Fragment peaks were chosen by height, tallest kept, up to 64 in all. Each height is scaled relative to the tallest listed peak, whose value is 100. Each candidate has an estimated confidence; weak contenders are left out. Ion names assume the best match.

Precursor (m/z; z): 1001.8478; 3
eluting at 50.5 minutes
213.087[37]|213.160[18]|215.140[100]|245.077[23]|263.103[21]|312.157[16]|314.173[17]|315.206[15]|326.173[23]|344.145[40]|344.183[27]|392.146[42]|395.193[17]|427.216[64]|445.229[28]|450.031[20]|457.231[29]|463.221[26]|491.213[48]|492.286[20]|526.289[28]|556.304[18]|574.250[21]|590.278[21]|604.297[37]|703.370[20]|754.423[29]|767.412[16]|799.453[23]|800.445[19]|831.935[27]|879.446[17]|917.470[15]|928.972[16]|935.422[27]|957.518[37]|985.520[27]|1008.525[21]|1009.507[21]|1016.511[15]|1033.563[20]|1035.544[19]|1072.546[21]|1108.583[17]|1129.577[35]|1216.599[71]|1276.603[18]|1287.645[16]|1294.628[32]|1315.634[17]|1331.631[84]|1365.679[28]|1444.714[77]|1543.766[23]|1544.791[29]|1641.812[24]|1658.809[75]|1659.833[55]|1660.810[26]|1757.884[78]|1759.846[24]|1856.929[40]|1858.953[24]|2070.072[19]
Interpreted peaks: b2 = 215.140, y12 = 1331.631, y16 = 1757.884, y13 = 1444.714, y15 = 1658.809, y11 = 1216.599, b4-H2O = 427.216, internal VFDE = 491.213, internal FDE = 392.146, y17 = 1856.929, internal DEV = 344.145, y8 = 957.518, y10 = 1129.577, internal DEVI = 457.231, b5-H2O = 526.289, b4 = 445.229, b3 = 344.183, y18^2 = 985.520, internal TVFD = 463.221, y6 = 799.453, b3-H2O = 326.173, y14 = 1543.766, internal DE = 245.077, internal FD = 263.103, y9 = 1072.546, y4 = 492.286, internal VI = 213.160, y16^2 = 879.446, internal VVD = 314.173, y17^2 = 928.972
Possible sequences:
1. TLETVFDEVIVVDVLDSGDSAH[Carbamidomethyl]LTLMK (prob. 70%)
Neutral mass: 3002.522 Da

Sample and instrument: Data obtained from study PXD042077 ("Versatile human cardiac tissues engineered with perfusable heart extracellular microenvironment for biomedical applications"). In terms of species, the sample is from Sus scrofa domesticus. Decellularized porcine heart extracellular matrix (HEM) hydrogel, used as a scaffold for engineered human cardiac tissues, was profiled by bottom-up proteomics. The design tests reproducibility across production batches from one donor (A#1–A#3) and across different donor hearts (A, B, C). Experimental condition: material: decellularized heart extracellular matrix hydrogel. The peptides result from digestion with trypsin. Fragment spectra were generated by HCD and measured on Q Exactive HF.